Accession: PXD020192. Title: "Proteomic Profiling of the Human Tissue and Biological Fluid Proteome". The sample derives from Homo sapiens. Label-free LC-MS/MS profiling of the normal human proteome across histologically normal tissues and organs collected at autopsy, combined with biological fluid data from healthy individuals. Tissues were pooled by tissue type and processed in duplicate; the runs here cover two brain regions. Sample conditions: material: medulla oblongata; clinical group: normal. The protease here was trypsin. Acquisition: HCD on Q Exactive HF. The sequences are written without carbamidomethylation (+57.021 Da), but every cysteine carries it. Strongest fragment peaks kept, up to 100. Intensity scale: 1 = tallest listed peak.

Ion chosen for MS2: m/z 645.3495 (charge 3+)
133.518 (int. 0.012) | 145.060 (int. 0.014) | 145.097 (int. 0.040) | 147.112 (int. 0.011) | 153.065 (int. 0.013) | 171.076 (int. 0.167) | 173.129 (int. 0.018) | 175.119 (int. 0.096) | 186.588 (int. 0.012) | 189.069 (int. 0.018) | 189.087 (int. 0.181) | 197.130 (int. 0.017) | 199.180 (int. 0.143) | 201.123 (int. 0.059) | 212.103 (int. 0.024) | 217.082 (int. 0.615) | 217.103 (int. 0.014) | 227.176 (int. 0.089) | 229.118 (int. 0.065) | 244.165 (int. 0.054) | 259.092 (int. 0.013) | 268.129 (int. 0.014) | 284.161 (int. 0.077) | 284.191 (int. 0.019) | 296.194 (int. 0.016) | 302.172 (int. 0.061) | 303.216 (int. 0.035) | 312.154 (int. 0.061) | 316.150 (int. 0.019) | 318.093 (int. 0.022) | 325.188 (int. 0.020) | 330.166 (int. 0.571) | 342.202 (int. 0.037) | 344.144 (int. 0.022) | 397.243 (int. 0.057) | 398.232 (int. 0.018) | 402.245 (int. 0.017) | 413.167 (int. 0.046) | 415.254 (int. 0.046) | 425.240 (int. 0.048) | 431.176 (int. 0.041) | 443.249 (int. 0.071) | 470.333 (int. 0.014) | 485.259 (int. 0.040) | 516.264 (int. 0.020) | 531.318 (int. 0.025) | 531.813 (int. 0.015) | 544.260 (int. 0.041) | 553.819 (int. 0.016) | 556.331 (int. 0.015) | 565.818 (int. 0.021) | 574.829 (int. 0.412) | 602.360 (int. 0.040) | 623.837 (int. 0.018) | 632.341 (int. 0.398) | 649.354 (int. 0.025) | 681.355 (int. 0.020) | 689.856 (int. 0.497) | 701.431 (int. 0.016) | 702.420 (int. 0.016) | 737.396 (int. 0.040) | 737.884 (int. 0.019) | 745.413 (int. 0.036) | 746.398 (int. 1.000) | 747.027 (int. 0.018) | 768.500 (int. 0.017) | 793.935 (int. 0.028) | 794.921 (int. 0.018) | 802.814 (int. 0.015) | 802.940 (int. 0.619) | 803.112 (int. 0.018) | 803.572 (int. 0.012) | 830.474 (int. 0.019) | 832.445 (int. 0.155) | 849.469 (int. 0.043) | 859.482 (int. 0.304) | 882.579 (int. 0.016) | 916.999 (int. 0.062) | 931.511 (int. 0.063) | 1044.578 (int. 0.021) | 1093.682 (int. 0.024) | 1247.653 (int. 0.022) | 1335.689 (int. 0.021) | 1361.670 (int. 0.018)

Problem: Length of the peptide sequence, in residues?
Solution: Number of residues: 17.

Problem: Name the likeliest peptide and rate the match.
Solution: TDLLLDDSLVSIFGNRR
Conf.: near certain

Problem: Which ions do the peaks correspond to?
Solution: 173.129 = int. SL-CO, 175.119 = y1, 189.087 = a2, 199.180 = int. LL-CO, 201.123 = int. SL, 217.082 = b2, 227.176 = int. LL, 229.118 = int. DL, 302.172 = a3, 312.154 = b3-H2O, 316.150 = int. DSL, 318.093 = int. DDS, 330.166 = b3, 342.202 = int. DLL, 344.144 = int. LDD, 415.254 = a4, 425.240 = y7++, 431.176 = int. LDDS, 443.249 = b4, 485.259 = y4-NH3, 531.318 = y9++, 556.331 = b5, 565.818 = y10-H2O++, 574.829 = y10++, 623.837 = y11-NH3++, 632.341 = y11++, 649.354 = y5, 689.856 = y12++, 737.396 = y13-H2O++, 737.884 = y13-NH3++, 745.413 = y6-NH3, 746.398 = y13++, 793.935 = y14-H2O++, 802.940 = y14++, 832.445 = y7-NH3, 849.469 = y7, 859.482 = y15++, 916.999 = y16++, 931.511 = y8-NH3, 1361.670 = y12-NH3